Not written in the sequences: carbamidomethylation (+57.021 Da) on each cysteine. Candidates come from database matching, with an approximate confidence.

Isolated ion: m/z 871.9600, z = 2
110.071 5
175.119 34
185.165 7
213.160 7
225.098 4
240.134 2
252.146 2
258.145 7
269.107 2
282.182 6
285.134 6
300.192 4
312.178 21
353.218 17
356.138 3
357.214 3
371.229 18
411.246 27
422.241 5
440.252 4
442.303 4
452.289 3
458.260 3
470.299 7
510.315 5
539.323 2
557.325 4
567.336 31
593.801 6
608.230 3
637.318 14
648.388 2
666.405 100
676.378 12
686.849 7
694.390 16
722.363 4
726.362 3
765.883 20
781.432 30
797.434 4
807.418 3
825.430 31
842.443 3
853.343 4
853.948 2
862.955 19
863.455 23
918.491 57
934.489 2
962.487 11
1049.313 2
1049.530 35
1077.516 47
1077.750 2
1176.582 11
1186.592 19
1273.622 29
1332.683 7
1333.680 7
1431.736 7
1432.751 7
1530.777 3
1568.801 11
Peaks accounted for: 175.12 = y1 +R | 312.18 = y2 +H | 411.25 = y3 +V | 510.32 = y4 +V | 567.34 = y5 +G | 666.41 = y6 +V | 781.43 = y7 +D | 918.49 = y8 +H | 1049.53 = y9 +M | 1186.59 = y10 +H | 593.80 = y10(2+) | 1273.62 = y11 +S | 637.32 = y11(2+) | 686.85 = y12(2+) +V | 722.36 = y13(2+) +A | 765.88 = y14(2+) +S | 213.16 = b2 +LV | 300.19 = b3 +S | 371.23 = b4 +A | 470.30 = b5 +V | 557.33 = b6 +S | 694.39 = b7 +H | 825.43 = b8 +M | 962.49 = b9 +H | 1077.52 = b10 +D | 1176.58 = b11 +V | 1332.68 = b13 +GV | 1431.74 = b14 +V | 1568.80 = b15 +H | 282.18 = b3-H2O | 353.22 = b4-H2O | 452.29 = b5-H2O | 539.32 = b6-H2O | 676.38 = b7-H2O | 807.42 = b8-H2O | 185.17 = a2 | 442.30 = a5 | 797.43 = a8 | 934.49 = a9 | 862.96 = p-H2O(2+) | 863.46 = p-NH3(2+) | 225.10 = int. SH | 240.13 = int. VSA-H2O | 258.15 = int. VSA | 269.11 = int. HM | 356.14 = int. SHM | 357.21 = int. VSAV | 110.07 = imm. H | 1333.68 = b13 isotope | 1432.75 = b14 isotope
Sequences that fit:
1. LVSAVSHMHDVGVVHR, secure, 99%
Formula: C75H123N25O21S; Theoretical neutral mass: 1741.9046 Da; Error: +0.5 ppm; Backbone bonds with an ion: 14 of 15; From protein: Ribosomal protein S6 kinase alpha-5 (RPS6KA5, O75582); Position in protein: 528-543; Protein's organism: Homo sapiens; Observed mass: 1741.905 Da

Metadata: Sample source (organism): Homo sapiens. Digestion was done with trypsin. The spectra were recorded with HCD fragmentation.